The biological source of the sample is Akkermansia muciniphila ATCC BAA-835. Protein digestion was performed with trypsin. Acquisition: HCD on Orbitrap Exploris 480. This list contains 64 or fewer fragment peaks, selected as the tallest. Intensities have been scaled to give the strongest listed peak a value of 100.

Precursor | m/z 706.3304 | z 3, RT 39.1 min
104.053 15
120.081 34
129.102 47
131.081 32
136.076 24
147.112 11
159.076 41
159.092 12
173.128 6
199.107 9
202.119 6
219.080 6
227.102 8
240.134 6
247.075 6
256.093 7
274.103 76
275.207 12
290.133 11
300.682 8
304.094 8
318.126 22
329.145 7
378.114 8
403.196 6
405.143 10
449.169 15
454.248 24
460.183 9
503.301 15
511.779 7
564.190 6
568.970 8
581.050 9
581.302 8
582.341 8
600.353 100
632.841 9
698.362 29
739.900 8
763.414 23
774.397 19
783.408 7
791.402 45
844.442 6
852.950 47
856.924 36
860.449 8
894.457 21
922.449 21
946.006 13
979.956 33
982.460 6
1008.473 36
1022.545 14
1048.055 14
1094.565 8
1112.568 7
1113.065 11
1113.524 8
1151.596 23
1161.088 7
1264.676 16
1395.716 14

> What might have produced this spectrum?
- TGDMMWMIEKMYPPMKK 99%

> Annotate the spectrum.
ion	m/z
y1+	147.112
y2+	275.207
y4+	503.301
y5+	600.353
y5++	300.682
y6+	763.414
y7+	894.457
y8+	1022.545
y8++	511.779
y9+	1151.596
y10+	1264.676
y10++	632.841
y11+	1395.716
y11++	698.362
y12++	791.402
y13++	856.924
y14++	922.449
y15++	979.956
y16++	1008.473
b2+	159.076
b3+	274.103
b4+	405.143
y1-H2O+	129.102
b3-H2O+	256.093
a2+	131.081
internal DM-CO	219.080
internal DM	247.075
internal MW-CO	290.133
internal GDM	304.094
internal MW	318.126
internal DMM	378.114
internal MMW	449.169
internal PPMK	454.248
internal DMMW	564.190
M immonium	104.053
Y immonium	136.076
W immonium	159.092